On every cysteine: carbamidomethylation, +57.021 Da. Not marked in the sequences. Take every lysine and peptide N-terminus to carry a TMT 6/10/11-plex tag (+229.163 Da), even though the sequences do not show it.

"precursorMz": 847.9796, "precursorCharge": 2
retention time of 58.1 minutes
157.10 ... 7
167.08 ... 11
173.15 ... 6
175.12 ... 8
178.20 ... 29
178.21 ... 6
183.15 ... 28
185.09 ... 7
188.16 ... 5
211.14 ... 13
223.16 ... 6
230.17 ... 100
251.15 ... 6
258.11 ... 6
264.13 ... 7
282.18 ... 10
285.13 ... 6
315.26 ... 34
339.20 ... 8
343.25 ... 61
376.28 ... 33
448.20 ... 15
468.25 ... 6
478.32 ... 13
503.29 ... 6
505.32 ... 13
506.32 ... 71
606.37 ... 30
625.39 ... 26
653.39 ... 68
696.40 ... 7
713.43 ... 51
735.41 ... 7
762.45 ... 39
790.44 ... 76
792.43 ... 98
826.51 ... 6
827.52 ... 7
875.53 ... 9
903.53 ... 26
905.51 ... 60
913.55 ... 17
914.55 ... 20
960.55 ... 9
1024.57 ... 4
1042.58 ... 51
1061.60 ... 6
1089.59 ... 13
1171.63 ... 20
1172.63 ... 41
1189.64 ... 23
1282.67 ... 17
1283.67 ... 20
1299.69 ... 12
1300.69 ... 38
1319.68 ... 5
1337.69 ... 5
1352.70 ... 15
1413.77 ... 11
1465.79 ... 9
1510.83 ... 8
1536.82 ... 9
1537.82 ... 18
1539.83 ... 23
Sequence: LYFHIGETEK [firm]
PTMs: only the fixed ones
Precursor error: +0.1 ppm
Share of listed intensity explained: 69%
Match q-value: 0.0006
Termini: one end was not made by the enzyme
Order not fixed by the main ion series: none
Peak labels:
ion	m/z
y1+	376.28
y2+	505.32
y3+	606.37
y4+	735.41
y5+	792.43
y6+	905.51
y7+	1042.58
y8+	1189.64
y9+	1352.70
b1+	343.25
b2+	506.32
b3+	653.39
b4+	790.44
b5+	903.53
b6+	960.55
b7+	1089.59
b9+	1319.68
y7-H2O+	1024.57
y8-H2O+	1171.63
b8-H2O+	1172.63
a1+	315.26
a2+	478.32
a3+	625.39
a4+	762.45
a5+	875.53
a7+	1061.60
internal HI-CO	223.16
internal HI	251.15
internal FH	285.13
internal YFH	448.20
whole tag	230.17

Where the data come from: The sample originates from Mus musculus. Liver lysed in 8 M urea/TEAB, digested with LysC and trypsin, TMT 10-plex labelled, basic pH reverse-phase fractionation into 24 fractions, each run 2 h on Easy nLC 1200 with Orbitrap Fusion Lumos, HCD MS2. The sample: run type: fraction series; material: liver; genotype: Hlcs floxed; time: 24 h fasted; tmt mix: eGFP-injected control and iCre-injected Hlcs liver knockout; fraction: 11. Protease: trypsin. Instrument used: Orbitrap Fusion Lumos. Fragmentation used: HCD.